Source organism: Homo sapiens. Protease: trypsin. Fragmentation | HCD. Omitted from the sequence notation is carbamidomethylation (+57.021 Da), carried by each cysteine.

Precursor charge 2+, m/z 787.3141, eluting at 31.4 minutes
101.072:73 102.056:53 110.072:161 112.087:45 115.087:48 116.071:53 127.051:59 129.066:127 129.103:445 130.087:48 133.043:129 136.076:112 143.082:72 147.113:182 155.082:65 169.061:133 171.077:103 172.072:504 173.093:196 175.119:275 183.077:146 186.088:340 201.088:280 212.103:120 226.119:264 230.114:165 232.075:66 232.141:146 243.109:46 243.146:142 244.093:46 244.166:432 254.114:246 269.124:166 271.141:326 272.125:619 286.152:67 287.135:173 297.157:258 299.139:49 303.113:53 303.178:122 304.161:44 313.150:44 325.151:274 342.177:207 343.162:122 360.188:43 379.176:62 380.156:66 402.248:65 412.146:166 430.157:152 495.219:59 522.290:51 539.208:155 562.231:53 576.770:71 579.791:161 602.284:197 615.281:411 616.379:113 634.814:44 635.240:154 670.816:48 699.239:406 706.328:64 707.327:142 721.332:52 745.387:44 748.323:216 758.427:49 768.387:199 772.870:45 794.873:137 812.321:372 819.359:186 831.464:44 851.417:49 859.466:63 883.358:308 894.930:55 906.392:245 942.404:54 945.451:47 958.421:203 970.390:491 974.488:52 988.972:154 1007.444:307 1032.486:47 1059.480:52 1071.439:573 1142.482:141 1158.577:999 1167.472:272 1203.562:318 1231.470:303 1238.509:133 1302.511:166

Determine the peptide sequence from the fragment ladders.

Precursor (2+) at m/z 787.3141: neutral mass 1572.614 Da.

With water plus a proton (19.018) as the starting point, the y ladder from the C-terminus reads:
y1 175.119: +156.101 = R
y2 232.141: +57.022 = G
y3 379.176: +147.035 = M(+15.99)
y4 539.208: +160.032 = C(+57.02)
y5 699.239: +160.031 = C(+57.02)
y6 812.321: +113.082 = L/I
y7 883.358: +71.037 = A
y8 970.390: +87.032 = S
y9 1071.439: +101.049 = T
y10 1231.470: +160.031 = C(+57.02)
y11 1302.511: +71.041 = A
Delta (MH+ - last y): 271.11 = possibly D + R

In the b series, reading runs from the N-terminus and begins at a proton (1.007):
b2 201.088: +200.081 = possibly A + E
b3 272.125: +71.037 = A
b4 343.162: +71.037 = A

What the steps support is <gap 200.081>AACTSALCCM[+15.9949]GR; they leave the rest open. I and L are not distinguished.

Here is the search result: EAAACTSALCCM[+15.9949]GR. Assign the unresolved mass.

Gap 200.081 -> EA (200.080)
Whole peptide: calculated 1572.615 Da, measured 1572.614.

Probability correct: 99%
Annotated peaks: a1 at 102.056; imm R-NH3 at 112.087; imm C(cam) at 133.043; a2 at 173.093; y1 at 175.119; b2-H2O at 183.077; b2 at 201.088; y2 at 232.141; b3-H2O at 254.114; b3 at 272.125; int. AAC at 303.113; b4-H2O at 325.151; b4 at 343.162; y3 at 379.176; y4 at 539.208; y5-CH4SO at 635.240; y5 at 699.239; y6-CH4SO at 748.323; y6 at 812.321; y7-CH4SO at 819.359; y7 at 883.358; y8-CH4SO at 906.392; y8 at 970.390; y9-CH4SO at 1007.444; y9 at 1071.439; y10-CH4SO at 1167.472; y10 at 1231.470; y11-CH4SO at 1238.509; y11 at 1302.511